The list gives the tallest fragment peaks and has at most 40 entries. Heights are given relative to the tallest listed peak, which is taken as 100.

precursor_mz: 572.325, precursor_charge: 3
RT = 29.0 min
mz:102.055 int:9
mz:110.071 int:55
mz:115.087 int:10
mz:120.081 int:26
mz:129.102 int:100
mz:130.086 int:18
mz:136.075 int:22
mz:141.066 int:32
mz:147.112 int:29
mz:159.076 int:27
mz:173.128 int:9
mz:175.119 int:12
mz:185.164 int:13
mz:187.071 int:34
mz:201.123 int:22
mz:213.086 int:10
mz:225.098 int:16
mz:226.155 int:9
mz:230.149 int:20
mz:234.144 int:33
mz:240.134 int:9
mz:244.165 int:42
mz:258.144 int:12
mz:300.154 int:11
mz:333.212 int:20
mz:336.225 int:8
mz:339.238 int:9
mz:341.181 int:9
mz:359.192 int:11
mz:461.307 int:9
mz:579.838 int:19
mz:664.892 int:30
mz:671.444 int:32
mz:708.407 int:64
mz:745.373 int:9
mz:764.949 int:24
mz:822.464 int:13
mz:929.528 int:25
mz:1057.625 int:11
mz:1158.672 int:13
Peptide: ADLSGITKEQ(+0.98)PLKVSK (0.95)
Modified residues: deamidation on Q10 | Chemical formula: C75H131N19O26 | Theoretical neutral mass: 1713.9513 Da | Backbone bonds with an ion: 12 of 15 | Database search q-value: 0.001 | Species: Bos taurus | Neutral mass: 1713.953 Da
Ion assignments:
| m/z | ion |
|---|---|
| 102.06 | imm(E) |
| 129.10 | y1-H2O |
| 130.09 | y1-NH3 |
| 147.11 | y1 |
| 159.08 | a2 |
| 173.13 | int LS-CO |
| 187.07 | b2 |
| 201.12 | int LS |
| 230.15 | int TK |
| 234.14 | y2 |
| 240.13 | int KE-H2O |
| 258.14 | int KE |
| 300.15 | b3 |
| 333.21 | y3 |
| 336.23 | y6²⁺ |
| 339.24 | int PLK |
| 341.18 | int TKE-H2O |
| 359.19 | int TKE |
| 461.31 | y4 |
| 579.84 | y10²⁺ |
| 664.89 | y12²⁺ |
| 671.44 | y6 |
| 708.41 | y13²⁺ |
| 764.95 | y14²⁺ |
| 822.46 | y15²⁺ |
| 929.53 | y8 |
| 1057.63 | y9 |
| 1158.67 | y10 |

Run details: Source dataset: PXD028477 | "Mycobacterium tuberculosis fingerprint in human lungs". Species listed for the study: Homo sapiens and Mycobacterium tuberculosis H37Rv. Conditions of this sample: material: exhaled breath condensate; extract: total protein, trypsin digest. Proteolysis was carried out with trypsin. The data come from Q Exactive HF-X.